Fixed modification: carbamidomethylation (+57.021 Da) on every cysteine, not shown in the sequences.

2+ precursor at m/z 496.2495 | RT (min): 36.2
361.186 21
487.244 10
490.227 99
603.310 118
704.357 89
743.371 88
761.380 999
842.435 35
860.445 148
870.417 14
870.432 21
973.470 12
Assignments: 361.186: y3 +EGR | 490.227: y4 +E | 603.310: y5 +L | 704.357: y6 +T | 761.380: y7 +G | 860.445: y8 +V | 743.371: y7-18 | 842.435: y8-18 | 487.244: p-18^2
Plausible peptides:
* MVGTLEEGR (99%)
Modifications: none | Calculated monoisotopic mass: 990.4804 Da | Precursor mass error: +4.0 ppm | Share of listed intensity explained: 97% | Backbone bonds with an ion: 6 of 8 | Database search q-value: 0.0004 | From protein: Capsid and scaffold protein (A0A6M4B771) | Peptide ends: one end was not made by the enzyme | Residues whose order the peaks leave open: E7-R9

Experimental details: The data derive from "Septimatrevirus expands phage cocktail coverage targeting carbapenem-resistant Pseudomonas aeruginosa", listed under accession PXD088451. Digestion was done with trypsin. Run on timsTOF HT.